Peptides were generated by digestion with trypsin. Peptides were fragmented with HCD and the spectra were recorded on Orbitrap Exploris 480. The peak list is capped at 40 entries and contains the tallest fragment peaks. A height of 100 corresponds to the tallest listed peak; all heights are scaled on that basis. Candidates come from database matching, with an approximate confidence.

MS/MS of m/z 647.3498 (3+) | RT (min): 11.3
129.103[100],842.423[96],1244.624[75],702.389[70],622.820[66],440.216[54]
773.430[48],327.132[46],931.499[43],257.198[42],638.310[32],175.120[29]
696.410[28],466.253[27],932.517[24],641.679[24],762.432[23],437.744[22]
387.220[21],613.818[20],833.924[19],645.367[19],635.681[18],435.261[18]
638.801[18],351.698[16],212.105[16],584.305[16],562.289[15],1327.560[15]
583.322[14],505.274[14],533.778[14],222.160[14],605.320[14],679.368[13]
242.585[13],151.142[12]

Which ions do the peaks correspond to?
b2++: 129.103
y16++: 842.423
y12: 1244.624
y6: 702.389
y12++: 622.820
internal PNDI: 440.216
y7: 773.430
internal PND: 327.132
y9: 931.499
b2: 257.198
y1: 175.120
b6: 696.410
y9++: 466.253
p-NH3+++: 641.679
y8++: 437.744
y7++: 387.220
y12-H2O++: 613.818
y5: 645.367
y6++: 351.698
internal PN: 212.105
b11++: 584.305
b5: 583.322
b9++: 505.274
b10++: 533.778
y13++: 679.368

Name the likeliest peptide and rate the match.
1. KKPNDIPSEGTAGNDIKR, 99%

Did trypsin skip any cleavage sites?
2 missed: after K1 and K17.

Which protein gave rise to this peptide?
Recombinase RecA (C3Y92_15825, A0A4P6HT58, Solidesulfovibrio carbinolicus), residues 654 to 671.

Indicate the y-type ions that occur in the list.
y1, y5, y6, y7, y8, y9, y12, y13 and y16.

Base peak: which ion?
The signal at m/z 129.103 corresponds to b2++, namely the first 2 residues (KK), charge 2+.